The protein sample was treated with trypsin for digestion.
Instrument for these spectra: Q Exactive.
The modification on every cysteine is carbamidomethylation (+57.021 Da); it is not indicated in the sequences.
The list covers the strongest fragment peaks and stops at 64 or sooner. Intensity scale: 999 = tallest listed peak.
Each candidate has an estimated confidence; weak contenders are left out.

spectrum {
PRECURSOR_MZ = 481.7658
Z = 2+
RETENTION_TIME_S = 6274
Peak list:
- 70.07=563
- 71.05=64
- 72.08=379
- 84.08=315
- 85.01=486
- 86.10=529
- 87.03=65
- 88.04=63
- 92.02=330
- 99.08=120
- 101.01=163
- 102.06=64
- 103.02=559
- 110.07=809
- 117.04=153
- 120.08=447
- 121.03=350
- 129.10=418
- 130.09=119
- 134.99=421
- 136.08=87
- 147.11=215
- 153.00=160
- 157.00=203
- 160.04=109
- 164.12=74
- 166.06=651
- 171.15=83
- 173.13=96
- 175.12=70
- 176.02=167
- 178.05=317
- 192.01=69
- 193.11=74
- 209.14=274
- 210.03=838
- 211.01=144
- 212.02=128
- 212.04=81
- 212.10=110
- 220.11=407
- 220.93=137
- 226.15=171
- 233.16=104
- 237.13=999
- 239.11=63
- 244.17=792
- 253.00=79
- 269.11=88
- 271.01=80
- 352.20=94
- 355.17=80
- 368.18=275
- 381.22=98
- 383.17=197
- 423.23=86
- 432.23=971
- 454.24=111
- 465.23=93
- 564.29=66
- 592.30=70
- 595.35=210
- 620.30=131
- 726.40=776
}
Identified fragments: y1 +K = 147.11; y2 +P = 244.17; y3 +H = 381.22; y5 +LT = 595.35; y6 +M = 726.40; y7 2+ +H = 432.23; b2 +VH = 237.13; b3 +M = 368.18; y1-H2O = 129.10; y1-NH3 = 130.09; y2-H2O = 226.15; y7-H2O 2+ = 423.23; b5-H2O = 564.29; a2 = 209.14; TH internal = 239.11; HM internal = 269.11; LTH internal = 352.20; imm P = 70.07; imm V = 72.08; imm K-NH3 = 84.08; imm L/I = 86.10; imm H = 110.07
ID: VHMLTHPK
Confidence in the match: 99%
Theoretical neutral mass: 961.5168 Da | Precursor mass error: +0.3 ppm | Matched intensity: 50% | Cleavages seen: 6 of 7 | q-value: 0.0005 | Measured neutral mass: 961.517 Da